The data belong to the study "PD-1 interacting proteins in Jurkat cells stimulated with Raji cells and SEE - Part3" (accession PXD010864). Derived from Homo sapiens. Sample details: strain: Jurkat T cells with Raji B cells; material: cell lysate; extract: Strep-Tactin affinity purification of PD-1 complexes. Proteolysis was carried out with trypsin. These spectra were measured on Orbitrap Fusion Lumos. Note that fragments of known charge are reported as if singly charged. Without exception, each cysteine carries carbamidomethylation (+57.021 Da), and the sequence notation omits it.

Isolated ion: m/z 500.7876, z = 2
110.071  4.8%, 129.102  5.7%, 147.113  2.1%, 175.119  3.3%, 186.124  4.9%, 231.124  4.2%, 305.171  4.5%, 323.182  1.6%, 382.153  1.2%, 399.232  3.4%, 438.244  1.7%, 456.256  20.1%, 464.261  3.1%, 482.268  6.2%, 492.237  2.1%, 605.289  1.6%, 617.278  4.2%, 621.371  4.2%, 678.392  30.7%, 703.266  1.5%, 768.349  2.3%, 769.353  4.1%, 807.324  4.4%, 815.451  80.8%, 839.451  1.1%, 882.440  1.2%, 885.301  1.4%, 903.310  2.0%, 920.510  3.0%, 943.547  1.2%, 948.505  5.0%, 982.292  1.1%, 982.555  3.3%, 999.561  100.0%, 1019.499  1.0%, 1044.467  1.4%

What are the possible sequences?
GKHGSFLVR, firm, 99%

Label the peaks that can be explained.
mz,ion
110.071,imm. H
175.119,y1
186.124,b2
305.171,b3-H2O
323.182,b3
621.371,y5
678.392,y6
815.451,y7
943.547,y8

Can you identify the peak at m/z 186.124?
At m/z 186.124: b2, corresponding to the first 2 residues (GK), charge 1+.

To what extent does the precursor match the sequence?
Calculated m/z 500.7880 implies an error of -0.7 ppm.